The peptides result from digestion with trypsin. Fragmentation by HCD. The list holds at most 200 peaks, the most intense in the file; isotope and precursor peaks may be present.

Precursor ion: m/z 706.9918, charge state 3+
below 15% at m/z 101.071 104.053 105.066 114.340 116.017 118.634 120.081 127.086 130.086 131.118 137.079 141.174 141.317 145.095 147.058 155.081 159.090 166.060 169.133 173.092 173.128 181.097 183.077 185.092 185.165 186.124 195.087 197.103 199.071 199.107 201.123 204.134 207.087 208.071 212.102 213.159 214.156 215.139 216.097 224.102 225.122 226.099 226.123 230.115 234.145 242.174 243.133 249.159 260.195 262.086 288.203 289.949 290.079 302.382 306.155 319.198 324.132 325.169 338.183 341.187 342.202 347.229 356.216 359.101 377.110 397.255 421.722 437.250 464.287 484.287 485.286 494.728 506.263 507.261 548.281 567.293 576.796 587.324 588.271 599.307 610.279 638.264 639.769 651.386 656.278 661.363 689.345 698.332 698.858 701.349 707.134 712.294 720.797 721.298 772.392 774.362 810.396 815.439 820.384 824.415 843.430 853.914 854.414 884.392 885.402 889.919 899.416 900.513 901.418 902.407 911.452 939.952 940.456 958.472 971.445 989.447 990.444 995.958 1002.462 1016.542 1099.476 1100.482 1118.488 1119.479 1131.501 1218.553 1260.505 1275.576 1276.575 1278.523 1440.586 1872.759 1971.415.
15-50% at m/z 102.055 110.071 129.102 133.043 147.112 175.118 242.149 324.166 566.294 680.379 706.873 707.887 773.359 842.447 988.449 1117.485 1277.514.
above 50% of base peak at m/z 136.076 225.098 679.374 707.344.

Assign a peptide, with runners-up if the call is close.
SHVLELYC[Carbamidomethyl]ESQC[Propionamide]DSHLK
P(correct): 0.90

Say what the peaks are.
mz,ion
101.071,immonium Q
102.055,immonium E
110.071,immonium H
129.102,y1-H2O
130.086,y1-NH3
133.043,immonium C(cam)
136.076,immonium Y
137.079,immonium Y isotope
147.112,y1
185.165,internal-VL-CO
197.103,a2
207.087,b2-H2O
213.159,internal-VL
215.139,internal-LE-CO
216.097,internal-SQ
225.098,b2
225.122,internal-LE-H2O
226.099,b2 isotope
226.123,internal-LE-H2O isotope
243.133,internal-LE
260.195,y2
262.086,internal-C[Carbamidomethyl]E-CO
290.079,internal-C[Carbamidomethyl]E
306.155,b3-H2O
324.166,b3
325.169,b3 isotope
338.183,internal-SHL
342.202,internal-VLE
356.216,internal-LEL
359.101,internal-C[Carbamidomethyl]ES-H2O
377.110,internal-C[Carbamidomethyl]ES
397.255,y3
421.722,b7++
437.250,b4
484.287,y4
485.286,y4 isotope
494.728,y8++
548.281,b5-H2O
566.294,b5
567.293,b5 isotope
599.307,y5
651.386,a6
661.363,b6-H2O
679.374,b6
680.379,b6 isotope
720.797,y11++
721.298,y11++ isotope
773.359,y6
774.362,y6 isotope
842.447,b7
884.392,y7-NH3
885.402,y7-NH3 isotope
901.418,y7
902.407,y7 isotope
988.449,y8
989.447,y8 isotope
990.444,y8 2nd isotope
1002.462,b8
1099.476,y9-H2O
1100.482,y9-H2O isotope
1117.485,y9
1118.488,y9 isotope
1119.479,y9 2nd isotope
1131.501,b9
1218.553,b10
1260.505,y10-NH3
1277.514,y10
1278.523,y10 isotope
1440.586,y11

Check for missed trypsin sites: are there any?
Missed sites: 0.

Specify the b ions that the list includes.
b2, b3, b4, b5, b6, b7, b8, b9 and b10.

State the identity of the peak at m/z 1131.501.
m/z 1131.501 is b9: the first 9 residues (SHVLELYCE), charge 1+.

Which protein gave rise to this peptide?
Neural cell adhesion molecule L1-like protein (Chl1, P70232, Mus musculus), residues 529 to 545; it is shared, with other genes numbering 2.